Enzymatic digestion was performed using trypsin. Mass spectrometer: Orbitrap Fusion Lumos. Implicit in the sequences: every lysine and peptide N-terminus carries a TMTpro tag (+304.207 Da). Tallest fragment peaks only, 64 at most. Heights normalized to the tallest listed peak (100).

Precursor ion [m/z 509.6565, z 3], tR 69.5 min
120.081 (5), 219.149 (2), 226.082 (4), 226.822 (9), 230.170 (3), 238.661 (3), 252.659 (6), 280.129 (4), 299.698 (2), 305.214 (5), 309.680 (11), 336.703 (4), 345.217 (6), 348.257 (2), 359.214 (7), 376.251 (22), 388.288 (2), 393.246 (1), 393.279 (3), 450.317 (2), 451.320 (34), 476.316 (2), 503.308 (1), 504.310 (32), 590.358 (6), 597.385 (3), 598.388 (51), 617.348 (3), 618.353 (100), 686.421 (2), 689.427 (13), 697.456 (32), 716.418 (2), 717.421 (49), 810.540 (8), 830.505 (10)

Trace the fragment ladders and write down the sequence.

At charge 3+, a precursor m/z of 509.6565 gives a neutral mass of 1525.948 Da.

The y ladder begins at 19.018 (water plus a proton) and is read from the C-terminus:
y1 451.320: +432.302 = K(+304.21)
y2 598.388: +147.068 = F
y3 697.456: +99.068 = V
y4 810.540: +113.084 = L/I
Gap from the last y ion to MH+: 716.41 = an unassigned stretch

The b series goes from the N-terminus, and its starting value is a proton (1.007):
b1 376.251: +375.244 = A with the terminal +304.21
b2 504.310: +128.059 = Q
b3 618.353: +114.043 = N
b4 717.421: +99.068 = V
b5 830.505: +113.084 = L/I
Last b -> MH+ - H2O (whole peptide): 678.44 = an unassigned stretch

Matched peptide: AQNVIVFK. Calculated mass: 1525.948 Da. The steps do not tell L from I, so the letters chosen there are not shown by the ladders.

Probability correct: 0.99
Interpreted peaks:
ion	m/z
F immonium	120.081
y2++	299.698
tag ion	305.214
a1	348.257
b1	376.251
y1	451.320
a2	476.316
b2	504.310
a3	590.358
y2	598.388
b3	618.353
a4	689.427
y3	697.456
b4	717.421
y4	810.540
b5	830.505